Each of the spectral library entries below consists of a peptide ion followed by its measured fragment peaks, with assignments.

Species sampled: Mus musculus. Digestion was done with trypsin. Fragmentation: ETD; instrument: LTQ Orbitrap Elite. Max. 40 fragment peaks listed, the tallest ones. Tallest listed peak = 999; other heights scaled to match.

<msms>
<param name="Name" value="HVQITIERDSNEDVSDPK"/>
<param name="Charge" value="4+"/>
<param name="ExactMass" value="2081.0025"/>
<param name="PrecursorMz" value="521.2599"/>
<mass>254.162 343.175 359.192 382.222 430.208 451.291 495.306 497.794 529.274 555.309 596.346 598.822 623.279 644.302 655.847 660.323 675.004 709.439 720.367 744.340 744.849 773.342 777.879 781.405 794.866 802.879 827.417 838.478 848.922 849.424 851.407 870.936 887.390 964.971 974.420 995.591 1012.504 1089.454 1246.553 1311.673</mass>
<rel>262 347 317 406 242 443 642 768 325 263 211 421 767 912 751 200 624 412 999 219 228 725 305 211 533 447 237 559 203 249 294 320 335 260 209 259 567 451 258 234</rel>
<label>"c2" "z3" "y3" "c3" "z4" "" "c4" "c8 2+" "z5" "c9 2+" "c5" "c10 2+" "z11 2+" "z6" "c11 2+" "y6" "" "c6" "c12 2+" "z13 2+" "" "z7" "c13 2+" "" "z14 2+" "" "c14 2+" "c7" "" "" "z15 2+" "c15 2+" "z8" "z17 2+" "z9" "" "" "z10" "z11+H" ""</label>
</msms>
Probability correct: 99%

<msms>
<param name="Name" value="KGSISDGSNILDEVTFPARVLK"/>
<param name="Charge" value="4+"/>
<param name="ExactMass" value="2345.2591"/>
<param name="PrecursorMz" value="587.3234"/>
<mass>148.917 148.931 173.454 173.471 203.150 244.179 304.732 343.247 403.268 490.299 499.350 572.334 629.852 705.369 749.377 750.945 799.953 807.971 819.413 880.946 924.966 925.476 925.995 929.501 973.009 1003.023 1004.014 1029.540 1052.543 1064.868 1073.577 1089.591 1091.620 1096.567 1101.571 1109.607 1204.629 1599.938 1858.966 1860.981</mass>
<rel>293 588 641 202 249 325 153 403 470 999 207 290 382 151 559 373 526 180 238 171 148 440 154 478 257 353 187 204 334 149 198 415 146 303 146 237 156 250 322 220</rel>
<label>"" "" "" "" "c2" "z2" "" "z3" "c4" "c5" "z4" "z10 2+" "z11 2+" "" "c8" "" "z14 2+" "" "" "" "c18 2+" "" "" "z17 2+" "z18 2+" "c19 2+" "" "z19 2+" "c20 2+" "" "" "c11" "" "" "z21 2+" "" "c12" "" "" ""</label>
</msms>
Probability correct: 99%

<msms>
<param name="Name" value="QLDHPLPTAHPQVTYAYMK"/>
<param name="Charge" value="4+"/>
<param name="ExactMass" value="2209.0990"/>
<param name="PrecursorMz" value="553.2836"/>
<mass>122.947 123.002 259.178 374.204 425.199 496.235 608.317 612.828 646.815 654.825 659.300 676.858 697.339 760.344 776.913 802.410 802.911 818.456 857.466 858.453 859.427 860.420 893.968 919.495 919.949 920.487 975.501 975.985 976.971 987.476 1041.026 1065.546 1066.042 1225.656 1293.606 1353.719 1452.779 1553.829 1716.911 1787.922</mass>
<rel>145 152 195 223 809 627 294 758 362 309 344 780 201 608 395 148 160 244 232 642 999 347 564 459 150 262 184 154 163 598 416 187 280 277 157 331 240 151 168 159</rel>
<label>"" "" "c2" "c3" "z3" "z4" "c5" "c11 2+" "z11 2+" "" "z5" "c12 2+" "z12 2+" "z6" "c14 2+" "z14 2+" "z14 2+ isotope" "c7" "" "c15 2+" "" "z7+H" "c16 2+" "c8" "" "" "c17 2+" "" "z17 2+" "z8" "c18 2+" "" "" "" "" "" "" "" "" ""</label>
</msms>
Probability correct: 99%